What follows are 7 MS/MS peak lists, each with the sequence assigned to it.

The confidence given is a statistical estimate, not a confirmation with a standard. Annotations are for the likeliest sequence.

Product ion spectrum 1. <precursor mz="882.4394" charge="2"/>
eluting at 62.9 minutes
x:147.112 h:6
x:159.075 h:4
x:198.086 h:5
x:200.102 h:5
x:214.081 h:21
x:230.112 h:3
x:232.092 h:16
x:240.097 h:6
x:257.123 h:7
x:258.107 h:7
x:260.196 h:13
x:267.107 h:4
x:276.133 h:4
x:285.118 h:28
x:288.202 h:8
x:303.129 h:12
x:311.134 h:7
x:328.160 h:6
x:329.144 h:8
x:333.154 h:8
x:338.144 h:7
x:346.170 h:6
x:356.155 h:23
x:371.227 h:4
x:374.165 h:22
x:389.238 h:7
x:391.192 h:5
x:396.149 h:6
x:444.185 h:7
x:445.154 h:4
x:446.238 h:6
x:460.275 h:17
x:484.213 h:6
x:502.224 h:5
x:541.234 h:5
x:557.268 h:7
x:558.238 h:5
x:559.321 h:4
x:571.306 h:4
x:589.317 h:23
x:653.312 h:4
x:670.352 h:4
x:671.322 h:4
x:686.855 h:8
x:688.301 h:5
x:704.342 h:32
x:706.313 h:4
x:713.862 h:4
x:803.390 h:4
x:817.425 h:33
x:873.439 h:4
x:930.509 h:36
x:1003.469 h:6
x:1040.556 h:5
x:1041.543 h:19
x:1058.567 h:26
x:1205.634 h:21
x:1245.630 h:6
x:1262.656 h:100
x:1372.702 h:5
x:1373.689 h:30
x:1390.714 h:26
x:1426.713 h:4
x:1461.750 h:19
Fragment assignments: y1+ = 147.112, internal SA = 159.075, internal AQ = 200.102, b3-H2O+ = 214.081, internal SAA = 230.112, b3+ = 232.092, internal AQG = 257.123, y2+ = 260.196, internal FQ = 276.133, b4-H2O+ = 285.118, b4+ = 303.129, internal AAQG = 328.160, internal QGF = 333.154, a5+ = 346.170, b5-H2O+ = 356.155, y3-H2O+ = 371.227, b5+ = 374.165, y3+ = 389.238, internal DEAE = 445.154, internal GFQL = 446.238, y4+ = 460.275, b6-H2O+ = 484.213, b6+ = 502.224, b7-H2O+ = 541.234, y5-H2O+ = 571.306, y5+ = 589.317, y12-H2O++ = 686.855, b8-H2O+ = 688.301, y6+ = 704.342, b8+ = 706.313, y7+ = 817.425, p-H2O++ = 873.439, y8+ = 930.509, y9-H2O+ = 1040.556, y9-NH3+ = 1041.543, y9+ = 1058.567, y10+ = 1205.634, y11-NH3+ = 1245.630, y11+ = 1262.656, y12-H2O+ = 1372.702, y12-NH3+ = 1373.689, y12+ = 1390.714, y13+ = 1461.750
Suggested sequence: SGSAAQGFQLLDEAELK, 99%
Backbone bonds with an ion: 14 of 16
Residues whose order the peaks leave open: S1-S3

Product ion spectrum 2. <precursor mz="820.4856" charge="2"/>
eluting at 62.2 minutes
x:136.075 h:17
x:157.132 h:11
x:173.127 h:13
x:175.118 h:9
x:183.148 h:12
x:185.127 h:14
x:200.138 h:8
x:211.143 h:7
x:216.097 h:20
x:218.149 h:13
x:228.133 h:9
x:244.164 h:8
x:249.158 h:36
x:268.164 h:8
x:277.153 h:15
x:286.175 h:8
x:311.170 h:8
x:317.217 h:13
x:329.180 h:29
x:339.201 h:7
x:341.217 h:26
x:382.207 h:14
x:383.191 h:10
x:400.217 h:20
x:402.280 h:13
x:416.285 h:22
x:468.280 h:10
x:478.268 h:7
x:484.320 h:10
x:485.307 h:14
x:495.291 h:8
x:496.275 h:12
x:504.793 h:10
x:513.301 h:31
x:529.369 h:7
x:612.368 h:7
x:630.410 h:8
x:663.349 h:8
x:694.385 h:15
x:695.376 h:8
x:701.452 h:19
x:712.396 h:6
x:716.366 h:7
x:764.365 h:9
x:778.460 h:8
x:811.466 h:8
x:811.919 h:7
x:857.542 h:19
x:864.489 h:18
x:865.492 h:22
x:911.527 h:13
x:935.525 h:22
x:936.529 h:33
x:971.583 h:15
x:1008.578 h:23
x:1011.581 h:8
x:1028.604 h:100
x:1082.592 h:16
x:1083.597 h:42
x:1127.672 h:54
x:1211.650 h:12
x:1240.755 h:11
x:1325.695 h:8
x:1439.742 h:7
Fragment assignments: a2+ = 157.132, b2+ = 185.127, y2-H2O+ = 200.138, internal TN = 216.097, y2+ = 218.149, internal NL = 228.133, b3-H2O+ = 268.164, b3+ = 286.175, internal LTN-H2O = 311.170, y3+ = 317.217, internal LTN = 329.180, b4-H2O+ = 382.207, b4-NH3+ = 383.191, b4+ = 400.217, y4+ = 416.285, a5+ = 485.307, b5-H2O+ = 495.291, b5-NH3+ = 496.275, b5+ = 513.301, y5+ = 529.369, b6+ = 612.368, y6+ = 630.410, y7+ = 701.452, y9+ = 857.542, y10+ = 971.583, y11-NH3+ = 1011.581, y11+ = 1028.604, y12+ = 1127.672, y13+ = 1240.755
Suggested sequence: ALTNLVGNGVATIVVAK, 99%
Backbone bonds with an ion: 13 of 16
Residues whose order the peaks leave open: A1-L2, G9-V10, A16-K17

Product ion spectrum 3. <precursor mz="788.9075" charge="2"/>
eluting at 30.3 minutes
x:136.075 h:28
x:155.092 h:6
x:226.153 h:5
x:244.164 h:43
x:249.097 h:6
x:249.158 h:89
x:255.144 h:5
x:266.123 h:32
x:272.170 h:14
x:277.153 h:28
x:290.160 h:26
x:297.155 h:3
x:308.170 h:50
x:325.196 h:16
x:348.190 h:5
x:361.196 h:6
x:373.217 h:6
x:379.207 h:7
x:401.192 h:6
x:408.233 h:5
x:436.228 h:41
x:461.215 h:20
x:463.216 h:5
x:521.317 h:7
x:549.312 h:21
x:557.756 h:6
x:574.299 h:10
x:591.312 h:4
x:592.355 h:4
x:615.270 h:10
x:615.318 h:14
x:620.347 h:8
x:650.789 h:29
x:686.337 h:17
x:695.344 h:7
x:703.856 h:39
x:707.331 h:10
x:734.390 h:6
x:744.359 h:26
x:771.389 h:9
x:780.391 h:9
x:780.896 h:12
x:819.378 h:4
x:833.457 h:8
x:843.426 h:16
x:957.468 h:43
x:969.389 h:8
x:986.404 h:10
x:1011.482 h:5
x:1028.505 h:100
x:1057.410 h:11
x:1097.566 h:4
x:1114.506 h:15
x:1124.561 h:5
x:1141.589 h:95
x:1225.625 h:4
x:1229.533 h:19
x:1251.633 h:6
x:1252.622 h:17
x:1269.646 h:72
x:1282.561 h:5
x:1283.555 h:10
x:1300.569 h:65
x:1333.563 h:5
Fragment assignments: y2-NH3+ = 255.144, internal HQ = 266.123, y2+ = 272.170, b3-H2O+ = 290.160, b3+ = 308.170, y3+ = 373.217, internal IHQ = 379.207, a4+ = 408.233, b4+ = 436.228, a5+ = 521.317, b5+ = 549.312, a6+ = 592.355, y5+ = 615.318, b6+ = 620.347, y12-NH3++ = 695.344, y12++ = 703.856, b7+ = 734.390, y6+ = 744.359, p-NH3++ = 780.391, p-NH3++ iso1 = 780.896, b8+ = 833.457, y7+ = 843.426, y8+ = 957.468, y9-NH3+ = 1011.482, y9+ = 1028.505, y10-NH3+ = 1124.561, y10+ = 1141.589, y11-H2O+ = 1251.633, y11-NH3+ = 1252.622, y11+ = 1269.646
Suggested sequence: GIHQLANVENQTPR, 99%
Backbone bonds with an ion: 10 of 13
Residues whose order the peaks leave open: G1-I2, N10-Q11, P13-R14

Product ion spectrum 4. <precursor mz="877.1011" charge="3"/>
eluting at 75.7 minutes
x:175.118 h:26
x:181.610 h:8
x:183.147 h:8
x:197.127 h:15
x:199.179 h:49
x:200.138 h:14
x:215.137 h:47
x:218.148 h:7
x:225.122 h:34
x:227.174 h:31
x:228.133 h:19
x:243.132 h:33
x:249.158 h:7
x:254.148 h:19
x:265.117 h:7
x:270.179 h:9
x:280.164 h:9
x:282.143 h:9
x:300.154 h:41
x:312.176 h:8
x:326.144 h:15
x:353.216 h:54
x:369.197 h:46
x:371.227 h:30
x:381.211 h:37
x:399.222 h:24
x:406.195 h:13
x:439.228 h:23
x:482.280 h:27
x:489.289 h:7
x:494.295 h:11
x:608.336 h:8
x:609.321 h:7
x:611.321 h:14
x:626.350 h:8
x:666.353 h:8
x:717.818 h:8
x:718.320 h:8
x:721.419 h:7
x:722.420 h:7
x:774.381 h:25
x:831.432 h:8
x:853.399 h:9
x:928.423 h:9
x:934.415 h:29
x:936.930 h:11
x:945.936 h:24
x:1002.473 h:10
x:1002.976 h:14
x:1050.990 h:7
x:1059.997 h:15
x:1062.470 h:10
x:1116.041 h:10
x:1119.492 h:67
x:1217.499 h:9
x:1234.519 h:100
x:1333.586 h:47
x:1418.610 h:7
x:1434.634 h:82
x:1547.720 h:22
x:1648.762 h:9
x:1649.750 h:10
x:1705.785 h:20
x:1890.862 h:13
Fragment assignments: y1+ = 175.118, internal IN-CO = 200.138, a2+ = 215.137, b2-H2O+ = 225.122, internal IN = 228.133, b2+ = 243.132, internal LGV = 270.179, b3-H2O+ = 282.143, b3+ = 300.154, y2+ = 312.176, y3+ = 369.197, a4+ = 371.227, b4-H2O+ = 381.211, b4+ = 399.222, internal YEI = 406.195, y4+ = 482.280, b5-H2O+ = 494.295, b6-H2O+ = 608.336, b6-NH3+ = 609.321, y5+ = 611.321, b6+ = 626.350, y12++ = 717.818, y12++ iso1 = 718.320, b7-H2O+ = 721.419, y6+ = 774.381, y15++ = 853.399, y7+ = 934.415, y18-H2O++ = 936.930, y18++ = 945.936, y19++ = 1002.473, y19++ iso1 = 1002.976, y20-NH3++ = 1050.990, y8+ = 1062.470, y21++ = 1116.041, y9+ = 1119.492, y10-NH3+ = 1217.499, y10+ = 1234.519, y11+ = 1333.586, y12+ = 1434.634, y13+ = 1547.720, y14+ = 1648.762, y15+ = 1705.785, y18+ = 1890.862
Suggested sequence: ELGVINIGGAGTITVDGQC(cam)YEIGHR, 99%
Backbone bonds with an ion: 20 of 24
Residues whose order the peaks leave open: E1-L2, I5-N6, G8-A10

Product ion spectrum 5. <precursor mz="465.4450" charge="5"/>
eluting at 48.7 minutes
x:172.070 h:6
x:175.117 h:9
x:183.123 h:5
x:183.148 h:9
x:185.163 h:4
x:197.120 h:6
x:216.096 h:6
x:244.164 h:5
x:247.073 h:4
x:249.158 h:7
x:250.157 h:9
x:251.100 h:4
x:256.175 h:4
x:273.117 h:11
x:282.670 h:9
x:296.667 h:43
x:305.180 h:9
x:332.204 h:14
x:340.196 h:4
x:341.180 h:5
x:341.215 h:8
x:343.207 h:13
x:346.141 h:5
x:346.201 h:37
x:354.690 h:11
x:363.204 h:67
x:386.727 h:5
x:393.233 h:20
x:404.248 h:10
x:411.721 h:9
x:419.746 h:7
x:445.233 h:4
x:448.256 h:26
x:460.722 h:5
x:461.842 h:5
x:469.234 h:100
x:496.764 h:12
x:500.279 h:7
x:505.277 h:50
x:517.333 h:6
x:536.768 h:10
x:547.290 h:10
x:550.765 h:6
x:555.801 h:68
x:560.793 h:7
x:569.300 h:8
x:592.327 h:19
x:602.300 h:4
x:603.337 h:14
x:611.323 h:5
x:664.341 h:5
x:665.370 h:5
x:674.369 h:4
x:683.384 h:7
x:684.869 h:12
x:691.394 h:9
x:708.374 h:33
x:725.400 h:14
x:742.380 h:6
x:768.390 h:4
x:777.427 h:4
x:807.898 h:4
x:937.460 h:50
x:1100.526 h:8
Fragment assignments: internal NG = 172.070, y1+ = 175.117, b3++ = 197.120, internal TN = 216.096, internal MD = 247.073, y4++ = 250.157, b2+ = 256.175, internal TNG = 273.117, b5++ = 296.667, y3+ = 343.207, internal VMD = 346.141, b6++ = 346.201, y6-NH3++ = 354.690, y6++ = 363.204, b3+ = 393.233, b7++ = 411.721, y7++ = 419.746, y8++ = 448.256, b8-NH3++ = 460.722, p-H2O^5 = 461.842, b8++ = 469.234, y9-NH3++ = 496.764, y9++ = 505.277, y10-NH3++ = 547.290, b9++ = 550.765, y10++ = 555.801, b5+ = 592.327, y11-H2O++ = 603.337, y5-NH3+ = 611.323, b6-NH3+ = 674.369, y12-H2O++ = 684.869, b6+ = 691.394, y6-NH3+ = 708.374, y6+ = 725.400, y13-H2O++ = 742.380, y14-H2O++ = 807.898, b8+ = 937.460, b9+ = 1100.526
Suggested sequence: RVHAQVMDYLTNGIPERPAR, 99%
Backbone bonds with an ion: 15 of 19
Residues whose order the peaks leave open: R1-V2, A4-Q5, P15-E16, P18-A19

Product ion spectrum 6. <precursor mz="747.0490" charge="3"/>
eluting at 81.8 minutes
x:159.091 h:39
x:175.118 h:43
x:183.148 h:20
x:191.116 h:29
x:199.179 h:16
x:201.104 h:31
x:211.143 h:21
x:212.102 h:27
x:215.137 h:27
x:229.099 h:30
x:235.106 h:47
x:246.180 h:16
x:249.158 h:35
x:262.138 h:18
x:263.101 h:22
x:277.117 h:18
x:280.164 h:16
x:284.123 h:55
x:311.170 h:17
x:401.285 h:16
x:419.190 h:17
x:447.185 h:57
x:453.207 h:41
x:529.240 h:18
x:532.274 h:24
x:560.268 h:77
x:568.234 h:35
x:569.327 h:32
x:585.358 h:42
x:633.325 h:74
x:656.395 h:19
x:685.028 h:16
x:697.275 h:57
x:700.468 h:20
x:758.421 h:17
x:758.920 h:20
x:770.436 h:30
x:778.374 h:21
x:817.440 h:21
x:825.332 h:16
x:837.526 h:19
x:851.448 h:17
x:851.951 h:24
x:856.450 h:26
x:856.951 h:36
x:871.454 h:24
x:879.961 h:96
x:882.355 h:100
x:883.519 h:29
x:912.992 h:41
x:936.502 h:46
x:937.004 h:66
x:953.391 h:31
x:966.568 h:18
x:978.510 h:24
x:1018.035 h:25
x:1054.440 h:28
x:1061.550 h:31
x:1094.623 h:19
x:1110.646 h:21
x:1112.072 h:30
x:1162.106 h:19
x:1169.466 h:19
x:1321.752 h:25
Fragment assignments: y2+ = 262.138, b3+ = 284.123, y5+ = 585.358, y6+ = 656.395, y18+++ = 685.028, y7+ = 770.436, y15++ = 856.450, y15++ iso1 = 856.951, y8+ = 883.519, y16++ = 912.992, y17++ = 978.510, y18-H2O++ = 1018.035, y10+ = 1110.646
Suggested sequence: DAPMLTDFTHNLLNAPLLDK, 90%
Backbone bonds with an ion: 10 of 19
Residues whose order the peaks leave open: D1-A2, T6-H10, N11-L12, P16-L18, D19-K20

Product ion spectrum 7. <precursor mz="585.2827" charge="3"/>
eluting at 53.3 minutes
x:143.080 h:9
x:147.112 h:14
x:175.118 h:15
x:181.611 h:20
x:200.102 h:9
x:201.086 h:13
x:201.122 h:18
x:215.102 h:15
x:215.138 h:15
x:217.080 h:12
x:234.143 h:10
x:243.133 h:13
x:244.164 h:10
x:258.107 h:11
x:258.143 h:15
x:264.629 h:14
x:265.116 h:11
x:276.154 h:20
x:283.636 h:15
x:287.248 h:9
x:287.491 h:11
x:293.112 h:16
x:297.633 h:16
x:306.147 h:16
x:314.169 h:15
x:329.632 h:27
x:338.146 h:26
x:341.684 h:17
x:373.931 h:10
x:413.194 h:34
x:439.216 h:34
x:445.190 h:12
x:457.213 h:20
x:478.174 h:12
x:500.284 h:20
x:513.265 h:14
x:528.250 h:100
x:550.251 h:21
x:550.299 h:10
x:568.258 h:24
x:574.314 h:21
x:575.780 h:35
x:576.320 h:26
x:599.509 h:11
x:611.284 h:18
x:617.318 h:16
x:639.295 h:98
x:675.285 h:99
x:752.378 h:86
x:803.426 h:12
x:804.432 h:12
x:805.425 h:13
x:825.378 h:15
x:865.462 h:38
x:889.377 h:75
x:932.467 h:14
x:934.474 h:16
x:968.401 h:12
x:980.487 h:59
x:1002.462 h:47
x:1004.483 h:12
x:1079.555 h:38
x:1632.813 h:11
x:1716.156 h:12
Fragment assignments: y1+ = 147.112, internal QA = 200.102, internal AE = 201.086, internal VD = 215.102, y2-H2O+ = 258.143, b5++ = 264.629, internal EY-CO = 265.116, y2+ = 276.154, internal EY = 293.112, internal LAE = 314.169, b6-NH3++ = 329.632, b6++ = 338.146, y3+ = 439.216, b8++ = 445.190, b4+ = 457.213, b5+ = 528.250, y4-H2O+ = 550.251, y4+ = 568.258, b6-CH4SO+ = 611.284, y5+ = 639.295, b6+ = 675.285, y6+ = 752.378, b8-CH4SO+ = 825.378, y7+ = 865.462, b8+ = 889.377, y8+ = 980.487, b9+ = 1002.462, y9+ = 1079.555
Suggested sequence: DRGQAM(ox)VDLLAEYEK, 99%
Backbone bonds with an ion: 11 of 14
Residues whose order the peaks leave open: D1-Q4

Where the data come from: The sample was digested using trypsin. Setup: Orbitrap Fusion Lumos, HCD.